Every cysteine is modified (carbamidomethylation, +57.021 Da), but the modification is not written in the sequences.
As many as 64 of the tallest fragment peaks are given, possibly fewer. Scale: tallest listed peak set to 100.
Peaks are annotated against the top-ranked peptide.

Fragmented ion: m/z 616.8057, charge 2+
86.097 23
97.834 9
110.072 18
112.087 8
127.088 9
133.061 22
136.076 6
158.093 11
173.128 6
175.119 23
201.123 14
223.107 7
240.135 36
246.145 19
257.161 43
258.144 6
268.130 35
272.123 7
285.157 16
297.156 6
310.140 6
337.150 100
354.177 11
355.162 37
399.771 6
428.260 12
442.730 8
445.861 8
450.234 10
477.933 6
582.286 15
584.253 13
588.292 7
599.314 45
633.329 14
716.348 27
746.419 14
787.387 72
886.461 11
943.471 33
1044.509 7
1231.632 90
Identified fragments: 175.119 y_1; 428.260 y_4; 588.292 y_5; 716.348 y_6; 787.387 y_7; 886.461 y_8; 943.471 y_9; 1044.509 y_10; 158.093 y_1-NH3; 272.123 b_3-H2O; 240.135 TGV-H2O internal; 258.144 TGV internal; 112.087 R-NH3 immonium
Interpretation: STTGVAQCPVGR, probability 99%
Calculated monoisotopic mass: 1231.5979 Da | Precursor error: -0.9 ppm | Matched intensity: 30% | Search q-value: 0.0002 | Taxon: Pseudomonas aeruginosa | Observed mass: 1231.597 Da | Stretches of unproven order: S1-T2, P9-G11

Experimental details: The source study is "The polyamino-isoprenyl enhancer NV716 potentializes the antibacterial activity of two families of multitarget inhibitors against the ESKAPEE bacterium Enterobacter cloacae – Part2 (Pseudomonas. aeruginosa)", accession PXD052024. Biological source: Pseudomonas aeruginosa BWHPSA046. Experimental condition: strain: PAO1; material: total cell lysate; extract: streptavidin enrichment of desthiobiotin-clicked proteins. The peptides result from digestion with trypsin. Acquisition was done on Q Exactive Plus. Peaks come from MaxQuant's processed lists, in which most multiply charged fragments are given as 1+.